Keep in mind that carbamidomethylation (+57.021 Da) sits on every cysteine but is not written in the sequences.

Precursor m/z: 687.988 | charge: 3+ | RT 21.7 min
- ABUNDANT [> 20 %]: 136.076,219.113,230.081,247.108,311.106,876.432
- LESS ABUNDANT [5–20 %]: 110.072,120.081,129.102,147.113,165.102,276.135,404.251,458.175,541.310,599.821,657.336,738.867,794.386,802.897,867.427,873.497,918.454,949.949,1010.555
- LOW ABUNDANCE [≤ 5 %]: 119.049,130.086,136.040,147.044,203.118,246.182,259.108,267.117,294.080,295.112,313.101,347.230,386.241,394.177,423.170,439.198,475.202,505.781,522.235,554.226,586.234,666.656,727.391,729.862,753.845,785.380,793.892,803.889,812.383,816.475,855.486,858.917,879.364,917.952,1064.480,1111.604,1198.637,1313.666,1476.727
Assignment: YM(+15.99)FQYDSTHGKFHGTVK
How sure: near certain
Mods: oxidation on M2; Molecular formula: C94H132N24O27S; Explained intensity: 72%; Bonds covered: 15 of 16; Order not shown by the fragments: K11-F12
Peak labels:
- 110.072: imm. H
- 120.081: imm. F
- 129.102: y1-H2O
- 130.086: y1-NH3
- 136.076: imm. Y
- 147.113: y1
- 246.182: y2
- 247.108: b2-CH4SO
- 267.117: M(+15.99)F-CO internal
- 276.135: FQ internal
- 295.112: M(+15.99)F internal
- 311.106: b2
- 347.230: y3
- 386.241: y4-H2O
- 394.177: b3-CH4SO
- 404.251: y4
- 423.170: M(+15.99)FQ internal
- 439.198: FQY internal
- 458.175: b3
- 505.781: y9^2
- 522.235: b4-CH4SO
- 541.310: y5
- 554.226: FQYD internal
- 586.234: b4
- 599.821: y11^2
- 657.336: y12^2
- 666.656: parent-CH4SO^3
- 729.862: y13-H2O^2
- 738.867: y13^2
- 793.892: y14-H2O^2
- 794.386: y14-NH3^2
- 802.897: y14^2
- 816.475: y7
- 855.486: y8-H2O
- 867.427: y15-H2O^2
- 873.497: y8
- 876.432: y15^2
- 917.952: y16-CH4SO^2
- 918.454: y16-CH4SO^2 13C
- 949.949: y16^2
- 1010.555: y9
- 1111.604: y10
- 1198.637: y11
- 1313.666: y12
- 1476.727: y13

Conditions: The sample comes from Homo sapiens. The sample: clinical group: histologically normal; time: adult; material: B cells; extract: basic reversed-phase peptide fractionation; method: basic reversed-phase fractionation, LTQ Orbitrap Velos; fraction: 02. Ions fragmented via HCD.